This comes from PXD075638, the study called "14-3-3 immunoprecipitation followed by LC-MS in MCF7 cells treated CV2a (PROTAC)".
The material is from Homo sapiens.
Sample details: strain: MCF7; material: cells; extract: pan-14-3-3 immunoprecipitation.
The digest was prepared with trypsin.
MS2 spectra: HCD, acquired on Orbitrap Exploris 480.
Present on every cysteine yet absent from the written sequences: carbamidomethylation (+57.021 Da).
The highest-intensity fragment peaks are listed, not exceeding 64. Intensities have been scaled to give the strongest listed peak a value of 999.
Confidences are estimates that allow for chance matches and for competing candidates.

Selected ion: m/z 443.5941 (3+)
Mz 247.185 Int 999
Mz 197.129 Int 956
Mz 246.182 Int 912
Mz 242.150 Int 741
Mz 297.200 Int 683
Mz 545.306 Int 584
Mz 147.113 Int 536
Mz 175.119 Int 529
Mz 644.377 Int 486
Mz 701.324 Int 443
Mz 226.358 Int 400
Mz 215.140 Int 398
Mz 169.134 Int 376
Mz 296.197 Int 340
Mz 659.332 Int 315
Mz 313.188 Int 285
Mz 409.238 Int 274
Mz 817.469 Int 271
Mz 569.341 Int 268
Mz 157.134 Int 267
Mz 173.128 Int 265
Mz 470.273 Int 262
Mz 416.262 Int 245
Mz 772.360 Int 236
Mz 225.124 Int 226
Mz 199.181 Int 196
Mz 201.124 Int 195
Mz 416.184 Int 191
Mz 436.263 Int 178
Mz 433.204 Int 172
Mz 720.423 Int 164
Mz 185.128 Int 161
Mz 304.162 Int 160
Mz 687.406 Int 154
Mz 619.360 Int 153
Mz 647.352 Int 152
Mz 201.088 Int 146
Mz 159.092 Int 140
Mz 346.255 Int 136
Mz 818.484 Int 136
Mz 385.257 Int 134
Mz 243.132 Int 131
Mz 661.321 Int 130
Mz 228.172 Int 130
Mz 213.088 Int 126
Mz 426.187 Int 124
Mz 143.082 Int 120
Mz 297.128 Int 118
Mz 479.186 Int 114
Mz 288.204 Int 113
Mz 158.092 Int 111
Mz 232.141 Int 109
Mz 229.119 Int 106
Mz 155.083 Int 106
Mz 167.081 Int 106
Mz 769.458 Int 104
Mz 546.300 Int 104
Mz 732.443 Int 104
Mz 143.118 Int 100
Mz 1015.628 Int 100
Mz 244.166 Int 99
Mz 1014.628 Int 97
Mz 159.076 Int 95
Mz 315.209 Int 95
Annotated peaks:
m/z 147.113: y1
m/z 647.352: y5
m/z 470.273: b4
m/z 569.341: b5
m/z 769.458: b7
Ranking:
- IRAEVLSHYIK | 90%
Mods: none
Molecular formula: C61H101N17O16
Theoretical neutral mass: 1327.7612 Da
Error: -0.6 ppm
Matched intensity: 8%
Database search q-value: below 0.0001
Protein match: Ras-specific guanine nucleotide-releasing factor RalGPS2 (RALGPS2, Q86X27)
Protein's organism: Homo sapiens